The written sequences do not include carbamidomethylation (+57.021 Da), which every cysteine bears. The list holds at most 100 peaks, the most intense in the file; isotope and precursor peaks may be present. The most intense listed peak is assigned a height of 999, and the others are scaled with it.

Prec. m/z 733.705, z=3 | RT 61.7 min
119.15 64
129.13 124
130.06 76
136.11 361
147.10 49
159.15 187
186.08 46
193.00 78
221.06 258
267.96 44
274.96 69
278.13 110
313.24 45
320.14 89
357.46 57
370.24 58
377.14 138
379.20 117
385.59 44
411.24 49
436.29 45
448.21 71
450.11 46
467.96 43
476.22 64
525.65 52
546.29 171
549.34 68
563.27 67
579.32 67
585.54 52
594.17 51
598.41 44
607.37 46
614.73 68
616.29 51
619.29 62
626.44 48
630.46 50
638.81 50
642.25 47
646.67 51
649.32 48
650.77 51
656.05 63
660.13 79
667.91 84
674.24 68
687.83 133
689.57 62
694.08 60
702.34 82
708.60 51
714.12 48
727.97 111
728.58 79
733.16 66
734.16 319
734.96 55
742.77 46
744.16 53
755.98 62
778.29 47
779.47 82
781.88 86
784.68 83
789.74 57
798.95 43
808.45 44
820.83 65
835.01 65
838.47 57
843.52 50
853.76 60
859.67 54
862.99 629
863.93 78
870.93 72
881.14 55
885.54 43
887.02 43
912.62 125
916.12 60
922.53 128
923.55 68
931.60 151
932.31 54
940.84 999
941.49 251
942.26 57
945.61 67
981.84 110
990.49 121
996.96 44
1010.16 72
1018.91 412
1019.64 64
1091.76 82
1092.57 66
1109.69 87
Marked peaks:
147.10	y1 +K
278.13	y2 +M
379.20	y3 +T
579.32	y5 +TV
808.45	y7 +TQ
922.53	y9 +GG
755.98	y14(2+)
940.84	y18(2+)
1018.91	y20(2+) +GV
221.06	b2 +YG
320.14	b3 +V
377.14	b4 +G
476.22	b5 +V
843.52	b9
990.49	b10 +F
667.91	b13(2+) +TWG
129.13	y1-18
931.60	y18-18(2+)
687.83	b14-17(2+) or b14-18(2+)
727.97	p-18(3+)
136.11	Imm-Y
159.15	Imm-W
923.55	y9 M+1
Peptide: YGVGVGRPGFTWGGTQTVTMK (prob. 99%)
Mods: none; Calculated mass: 2198.0943 Da; Bonds covered: 15 of 20; Protein: L,D-transpeptidase (KEC54_14920, A0A2N9AQX6); Protein positions: 115-135; Neutral mass: 2198.093 Da

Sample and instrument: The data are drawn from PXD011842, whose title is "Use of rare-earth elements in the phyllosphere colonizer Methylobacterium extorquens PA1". This one is from Methylorubrum extorquens PA1. The sample: strain: PA1; material: bacterial cells. The protein sample was treated with trypsin for digestion. The instrument in this experiment was Orbitrap Fusion; ions were fragmented by HCD. Expect fragment mass errors of up to 0.5 m/z.